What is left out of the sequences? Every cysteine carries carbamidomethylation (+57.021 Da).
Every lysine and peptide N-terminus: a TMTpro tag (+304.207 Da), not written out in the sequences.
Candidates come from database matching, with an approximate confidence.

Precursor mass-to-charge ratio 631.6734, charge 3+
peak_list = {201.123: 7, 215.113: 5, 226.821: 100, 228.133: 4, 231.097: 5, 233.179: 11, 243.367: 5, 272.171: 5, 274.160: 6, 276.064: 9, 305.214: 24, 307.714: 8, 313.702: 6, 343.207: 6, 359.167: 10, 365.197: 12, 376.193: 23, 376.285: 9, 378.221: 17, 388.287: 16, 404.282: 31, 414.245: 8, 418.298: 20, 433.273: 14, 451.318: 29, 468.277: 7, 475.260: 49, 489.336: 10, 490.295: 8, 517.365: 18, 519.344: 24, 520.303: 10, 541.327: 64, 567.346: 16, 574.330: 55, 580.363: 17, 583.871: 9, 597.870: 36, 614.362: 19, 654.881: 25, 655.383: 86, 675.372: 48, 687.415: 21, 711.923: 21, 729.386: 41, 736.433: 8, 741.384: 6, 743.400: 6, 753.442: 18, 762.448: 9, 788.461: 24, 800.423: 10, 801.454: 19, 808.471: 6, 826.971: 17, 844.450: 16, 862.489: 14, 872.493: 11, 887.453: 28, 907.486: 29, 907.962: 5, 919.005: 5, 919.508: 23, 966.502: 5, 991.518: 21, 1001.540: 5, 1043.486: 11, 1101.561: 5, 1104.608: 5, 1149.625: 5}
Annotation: 305.214 (intact tag); 365.197 (y7++); 418.298 (b1+); 519.344 (b2+); 729.386 (y7+); 800.423 (y8+); 887.453 (y9+); 907.486 (b5+)
First choice: LTLCDVSAPAVEASR (confidence 0.90)
PTMs: only the fixed ones
Calculated mass: 1891.9998 Da
Precursor error: -0.8 ppm
Intensity explained: 15%
Stretches of unproven order: L3-D5, P9-R15
Probable co-eluting peptide: GQGQILFTETVAAPR/3 at m/z 631.36, with 272.171 (y2+); 343.207 (y3+); 414.245 (y4+); 490.295 (b2+); 614.362 (y6+); 675.372 (b4+); 743.400 (y7+); 788.461 (b5+); 844.450 (y8+); 991.518 (y9+); 1104.608 (y10+)

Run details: Proteolysis was carried out with trypsin. Instrument used: Orbitrap Fusion Lumos.